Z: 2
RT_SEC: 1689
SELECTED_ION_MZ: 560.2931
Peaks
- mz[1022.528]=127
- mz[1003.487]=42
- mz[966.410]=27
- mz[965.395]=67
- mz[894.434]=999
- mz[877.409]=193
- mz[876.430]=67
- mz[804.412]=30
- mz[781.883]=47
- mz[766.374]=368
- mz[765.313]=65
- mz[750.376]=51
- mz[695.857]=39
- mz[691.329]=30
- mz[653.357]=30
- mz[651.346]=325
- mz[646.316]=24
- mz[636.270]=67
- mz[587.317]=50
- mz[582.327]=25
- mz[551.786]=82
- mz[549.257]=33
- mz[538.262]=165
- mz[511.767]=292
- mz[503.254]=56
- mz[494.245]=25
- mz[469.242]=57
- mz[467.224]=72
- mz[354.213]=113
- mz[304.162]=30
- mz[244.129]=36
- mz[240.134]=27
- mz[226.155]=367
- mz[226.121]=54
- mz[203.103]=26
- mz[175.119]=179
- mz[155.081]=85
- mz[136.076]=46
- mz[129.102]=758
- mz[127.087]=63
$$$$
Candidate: PKQDLAYER
Assignment confidence: firm
Modifications: none
Chemical formula: C49H78N14O16
Bonds covered: 8 of 8
Protein's organism: Homo sapiens
Peak annotations:
  894.434 y7+
  766.374 y6+
  226.155 b2+
  651.346 y5+
  511.767 y8++
  877.409 y7-NH3+
  175.119 y1+
  538.262 y4+
  1022.528 y8+
  354.213 b3+
  551.786 precursor-NH3++
  467.224 y3+
  876.430 y7-H2O+
  469.242 b4+
  503.254 y8-NH3++
  226.121 b4-H2O++
  136.076 imm Y
  304.162 y2+
  653.357 b6+
  582.327 b5+

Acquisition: The sample originates from Homo sapiens. Tandem mass spectra were obtained by HCD.